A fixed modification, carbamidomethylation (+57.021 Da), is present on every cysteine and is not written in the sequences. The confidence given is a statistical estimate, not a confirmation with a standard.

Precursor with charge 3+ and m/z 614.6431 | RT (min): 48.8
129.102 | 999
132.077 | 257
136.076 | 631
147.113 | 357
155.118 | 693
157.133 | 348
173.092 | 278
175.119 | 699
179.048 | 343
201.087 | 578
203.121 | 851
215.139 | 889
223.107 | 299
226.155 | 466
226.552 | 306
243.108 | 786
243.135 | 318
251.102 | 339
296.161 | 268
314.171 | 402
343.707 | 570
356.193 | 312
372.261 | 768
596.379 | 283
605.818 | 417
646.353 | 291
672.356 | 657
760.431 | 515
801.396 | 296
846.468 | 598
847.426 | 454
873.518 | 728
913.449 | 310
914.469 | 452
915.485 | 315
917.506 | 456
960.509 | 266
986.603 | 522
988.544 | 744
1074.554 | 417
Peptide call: VMETIGHNITELNNTR
Match probability: 0.90
Next best: none found
Chemical formula: C76H128N24O27S | Precursor mass error: -1.5 ppm | Bonds covered: 4 of 15 | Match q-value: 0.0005 | Protein: Phosphate transporter (Ferpe_0821, H9UBP4) | Residues: 308-323 | Protein's organism: Fervidobacterium pennivorans
Fragment assignments:
175.119 y1
203.121 a2
847.426 y7
960.509 y8
1074.554 y9

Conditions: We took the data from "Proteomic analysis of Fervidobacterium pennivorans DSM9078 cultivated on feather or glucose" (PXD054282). Species sampled: Fervidobacterium pennivorans DSM 9078. Proteins were cut into peptides with trypsin. The instrument in this experiment was Orbitrap Exploris 480.